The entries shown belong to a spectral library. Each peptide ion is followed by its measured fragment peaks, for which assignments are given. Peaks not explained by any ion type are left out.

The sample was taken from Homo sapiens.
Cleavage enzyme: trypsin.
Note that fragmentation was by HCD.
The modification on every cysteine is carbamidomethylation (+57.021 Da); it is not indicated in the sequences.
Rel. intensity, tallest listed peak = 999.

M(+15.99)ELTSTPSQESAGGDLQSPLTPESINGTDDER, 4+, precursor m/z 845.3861
175.119 37 (y1);
183.150 35 (internal PL-CO);
199.108 67 (internal TP);
211.144 114 (internal PL);
227.103 90 (internal PE);
258.109 33 (internal QE);
277.086 164 (b2);
295.142 56 (internal PSQ-H2O);
296.124 35 (internal PES-H2O);
304.162 232 (y2);
312.192 186 (internal PLT);
313.151 79 (internal PSQ);
314.136 60 (internal PES);
390.170 221 (b3);
399.222 111 (internal SPLT);
419.190 92 (y3);
442.193 107 (internal PSQE);
473.211 76 (b4-H2O);
491.217 236 (b4);
578.250 33 (b5);
607.770 60 (y11-H2O^2+);
608.259 56 (y11-NH3^2+);
616.774 348 (y11^2+);
635.269 66 (y5);
651.306 36 (a6);
661.286 253 (b6-H2O);
667.297 36 (y12^2+);
679.297 217 (b6);
692.285 247 (y6);
772.364 106 (y14^2+);
772.867 128 (y14^2+ isotope);
806.329 383 (y7);
815.884 83 (y15^2+);
919.406 113 (y8);
973.424 34 (b9-H2O);
991.439 71 (b9);
1006.442 183 (y9);
1135.492 69 (y10);
1214.530 33 (y11-H2O);
1232.540 999 (y11);
1333.597 111 (y12);
1543.721 153 (y14)
Match probability: 0.99

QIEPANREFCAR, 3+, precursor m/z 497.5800
101.071 34 (a1);
102.055 132 (imm E);
112.087 28 (imm R-NH3);
120.081 34 (imm F);
133.043 20 (imm C(cam));
141.102 30 (internal PA-CO);
158.092 24 (y1-NH3);
169.097 22 (internal PA);
175.119 111 (y1);
214.155 112 (a2);
224.139 76 (b2-H2O);
225.123 47 (b2-NH3);
242.150 19 (b2);
246.156 22 (y2);
353.181 67 (b3-H2O);
374.182 87 (y9^3+);
406.186 43 (y3);
419.702 17 (y6^2+);
468.210 24 (y7-NH3^2+);
476.724 73 (y7^2+);
491.573 294 (precursor-H2O^3+);
503.729 18 (y8-NH3^2+);
512.242 195 (y8^2+);
551.764 19 (y9-H2O^2+);
552.255 178 (y9-NH3^2+);
560.769 999 (y9^2+);
616.285 200 (y10-H2O^2+);
625.290 355 (y10^2+);
681.832 69 (y11^2+);
682.297 40 (y5);
821.369 20 (y6-NH3);
935.414 34 (y7-NH3);
1006.453 37 (y8-NH3)
Match probability: 0.90

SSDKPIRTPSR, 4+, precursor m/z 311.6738
112.087 22 (imm R-NH3);
147.076 44 (a2);
157.061 78 (b2-H2O);
158.092 19 (y1-NH3);
175.071 49 (b2);
175.119 113 (y1);
203.066 25 (internal SD);
244.129 27 (internal DK);
262.150 29 (y2);
276.168 17 (y7^3+);
308.680 42 (y5^2+);
318.865 15 (y8^3+);
357.208 17 (y9^3+);
357.543 18 (y9^3+ isotope);
359.203 61 (y3);
365.221 76 (y6^2+);
367.245 29 (internal PIR);
386.219 66 (y10^3+);
404.743 64 (y7-H2O^2+);
405.235 77 (y7-NH3^2+);
413.748 999 (y7^2+);
460.251 50 (y4);
468.790 16 (y8-H2O^2+);
469.285 30 (y8-NH3^2+);
477.795 228 (y8^2+);
526.800 21 (y9-NH3^2+);
535.308 58 (y9^2+);
599.325 53 (y5-NH3);
652.378 26 (internal PIRTPS);
712.407 34 (y6-NH3);
809.461 31 (y7-NH3)
Match probability: 0.99

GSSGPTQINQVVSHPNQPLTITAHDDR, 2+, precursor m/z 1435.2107
175.119 407 (y1);
290.146 481 (y2);
327.166 28 (internal PTQ);
405.174 135 (y3);
542.232 145 (y4);
597.263 33 (b7-H2O);
613.271 84 (y5);
615.275 35 (b7);
710.348 33 (b8-H2O);
714.317 283 (y6);
728.358 77 (b8);
827.402 99 (y7);
842.401 34 (b9);
928.450 124 (y8);
953.439 24 (b10-NH3);
970.459 30 (b10);
1051.512 25 (b11-H2O);
1052.506 54 (b11-NH3);
1069.525 30 (b11);
1071.543 76 (y19^2+);
1128.084 31 (y20^2+);
1138.588 390 (y10);
1168.599 72 (b12);
1255.630 52 (b13);
1266.648 95 (y11);
1291.166 30 (y23^2+);
1319.676 33 (y24^2+);
1320.176 72 (y24^2+ isotope);
1348.159 24 (b26^2+);
1363.183 78 (y25^2+);
1374.677 151 (b14-H2O);
1375.673 156 (b14-NH3);
1380.693 59 (y12);
1392.688 398 (b14);
1426.213 220 (precursor-H2O^2+);
1426.707 505 (precursor-NH3^2+);
1460.715 24 (y13-NH3);
1477.740 999 (y13);
1603.783 58 (b16);
1614.798 141 (y14);
1701.833 235 (y15);
1731.848 128 (b17);
1800.897 116 (y16);
2142.074 24 (y19)
Match probability: 0.99